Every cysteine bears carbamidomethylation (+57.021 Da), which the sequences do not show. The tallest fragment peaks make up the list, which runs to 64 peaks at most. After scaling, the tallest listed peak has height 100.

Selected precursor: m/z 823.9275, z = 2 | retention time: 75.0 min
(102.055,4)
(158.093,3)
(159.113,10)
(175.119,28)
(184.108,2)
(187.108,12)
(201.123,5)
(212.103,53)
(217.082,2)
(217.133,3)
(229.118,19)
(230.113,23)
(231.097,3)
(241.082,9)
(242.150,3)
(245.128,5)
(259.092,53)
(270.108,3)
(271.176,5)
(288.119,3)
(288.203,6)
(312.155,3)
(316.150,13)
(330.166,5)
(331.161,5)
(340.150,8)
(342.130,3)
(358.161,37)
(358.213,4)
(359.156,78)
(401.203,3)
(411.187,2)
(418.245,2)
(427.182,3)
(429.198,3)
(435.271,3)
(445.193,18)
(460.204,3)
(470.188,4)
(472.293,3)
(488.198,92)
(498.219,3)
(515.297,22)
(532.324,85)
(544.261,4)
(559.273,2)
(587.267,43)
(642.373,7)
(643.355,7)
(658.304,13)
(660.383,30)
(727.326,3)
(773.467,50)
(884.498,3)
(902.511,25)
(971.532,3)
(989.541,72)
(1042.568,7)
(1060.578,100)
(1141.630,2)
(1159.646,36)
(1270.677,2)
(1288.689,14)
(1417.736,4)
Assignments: 175.12: y1 +R; 288.20: y2 +L; 435.27: y3 +F; 532.32: y4 +P; 660.38: y5 +Q; 773.47: y6 +I; 902.51: y7 +E; 989.54: y8 +S; 1060.58: y9 +A; 1159.65: y10 +V; 1288.69: y11 +E; 1417.74: y12 +E; 230.11: b2 +(+43.01)-SV; 359.16: b3 +E; 488.20: b4 +E; 587.27: b5 +V; 658.30: b6 +A; 158.09: y1-NH3; 271.18: y2-NH3; 418.25: y3-NH3; 515.30: y4-NH3; 643.36: y5-NH3; 884.50: y7-H2O; 971.53: y8-H2O; 1042.57: y9-H2O; 1141.63: y10-H2O; 1270.68: y11-H2O; 212.10: b2-H2O; 470.19: b4-H2O; 727.33: b7-H2O; 331.16: a3; 460.20: a4; 559.27: a5; 201.12: internal VE-CO; 217.08: internal SE; 217.13: internal PF-CO; 229.12: internal VE; 231.10: internal EE-CO; 241.08: internal EE-H2O; 242.15: internal IQ; 245.13: internal PF; 259.09: internal EE; 270.11: internal ASE-H2O; 288.12: internal ASE; 312.16: internal SEI-H2O; 330.17: internal SEI; 340.15: internal VEE-H2O; 358.16: internal VEE; 358.21: internal PFL; 401.20: internal ASEI; 429.20: internal EEVA; 102.06: immonium E
Assignment: (+43.01)-SVEEVASEIQPFLR
Probability correct: 0.99
Other contenders: nothing close
Elemental formula: C72H115N19O25; Cleavages seen: 12 of 13; Protein's organism: Homo sapiens; Neutral mass: 1645.840 Da; Order not fixed by the main ion series: S1-V2

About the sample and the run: Origin (species): Homo sapiens. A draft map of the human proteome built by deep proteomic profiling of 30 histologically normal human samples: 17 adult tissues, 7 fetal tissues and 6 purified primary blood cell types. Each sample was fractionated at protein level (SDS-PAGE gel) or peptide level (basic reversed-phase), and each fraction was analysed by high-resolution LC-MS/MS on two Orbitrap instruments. Sample details: clinical group: histologically normal; time: adult; material: esophagus; extract: basic reversed-phase peptide fractionation; method: basic reversed-phase fractionation, LTQ Orbitrap Velos; fraction: 22. Digested with trypsin. Fragmentation was done with HCD.